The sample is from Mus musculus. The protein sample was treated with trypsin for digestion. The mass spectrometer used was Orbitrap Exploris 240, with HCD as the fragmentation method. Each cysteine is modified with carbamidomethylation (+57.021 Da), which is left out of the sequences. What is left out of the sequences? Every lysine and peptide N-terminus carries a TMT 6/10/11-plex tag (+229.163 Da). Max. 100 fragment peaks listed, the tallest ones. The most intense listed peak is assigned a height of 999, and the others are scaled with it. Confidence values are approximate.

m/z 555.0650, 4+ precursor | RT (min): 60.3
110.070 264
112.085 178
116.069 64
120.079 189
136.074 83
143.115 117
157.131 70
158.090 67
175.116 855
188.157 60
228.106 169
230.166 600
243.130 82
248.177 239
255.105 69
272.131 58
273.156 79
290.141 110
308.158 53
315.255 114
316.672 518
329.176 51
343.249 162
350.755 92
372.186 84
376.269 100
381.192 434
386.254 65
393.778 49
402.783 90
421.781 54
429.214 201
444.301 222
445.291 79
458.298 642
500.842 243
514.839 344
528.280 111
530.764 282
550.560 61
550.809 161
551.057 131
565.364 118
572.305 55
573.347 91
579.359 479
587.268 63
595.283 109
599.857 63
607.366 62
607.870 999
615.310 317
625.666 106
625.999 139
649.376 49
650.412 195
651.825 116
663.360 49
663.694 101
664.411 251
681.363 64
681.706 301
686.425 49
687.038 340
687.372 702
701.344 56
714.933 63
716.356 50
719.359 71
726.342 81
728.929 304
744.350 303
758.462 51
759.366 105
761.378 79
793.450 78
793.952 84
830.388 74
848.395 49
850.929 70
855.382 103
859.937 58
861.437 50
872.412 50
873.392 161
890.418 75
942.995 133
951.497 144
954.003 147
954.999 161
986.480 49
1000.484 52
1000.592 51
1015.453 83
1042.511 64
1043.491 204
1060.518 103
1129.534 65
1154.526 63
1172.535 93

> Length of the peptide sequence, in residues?
15 residues long.

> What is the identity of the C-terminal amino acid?
Arginine (R)

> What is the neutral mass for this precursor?
2216.231 Da. Working: subtract the proton mass 1.00728 from the m/z, then multiply by 4.

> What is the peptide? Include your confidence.
IKSQLEGLEESVRDR
Assignment confidence: firm, 99%

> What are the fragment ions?
607.870 (b7(2+)); 175.116 (y1); 458.298 (b4(2+)); 230.166 (tag ion); 316.672 (y5(2+)); 579.359 (b6(2+)); 381.192 (y6(2+)); 514.839 (b5(2+)); 615.310 (y5-NH3); 728.929 (b9(2+)); 744.350 (y6-NH3); 681.706 (b14(3+)); 530.764 (y9(2+)); 664.411 (b8(2+)); 1043.491 (y9-NH3); 429.214 (y3-NH3); 112.085 (imm(R-NH3)); 343.249 (b1); 873.392 (y7-NH3); 550.809 (prec-NH3(4+)); 625.999 (y14(3+) 13C); 551.057 (prec-NH3(4+) 13C); 651.825 (y11(2+)); 315.255 (a1); 528.280 (y4-NH3); 290.141 (y2); 595.283 (y10(2+)); 625.666 (y14(3+)); 759.366 (y13(2+)); 1060.518 (y9); 1172.535 (y10-NH3); 350.755 (b2(2+)); 573.347 (int. KSQ); 372.186 (y6-H2O(2+)); 793.952 (b10(2+) 13C); 243.130 (int. LE); 761.378 (y6); 445.291 (int. KS); 273.156 (y4(2+)); 793.450 (b10(2+)); 890.418 (y7); 158.090 (y1-NH3); 1042.511 (y9-H2O); 550.560 (prec-H2O(4+)); 272.131 (y2-H2O); 308.158 (y5-NH3(2+)); 329.176 (int. SQL); 872.412 (y7-H2O); 686.425 (int. KSQL); 986.480 (y8-NH3)

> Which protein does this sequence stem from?
Plexin-B2 (Plxnb2, B2RXS4), residues 1238 to 1252 (shared; other genes: 1).

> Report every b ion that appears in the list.
b1, b2, b4, b5, b6, b7, b8, b9, b10 and b14.

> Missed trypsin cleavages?
2 altogether: after K2 and R13.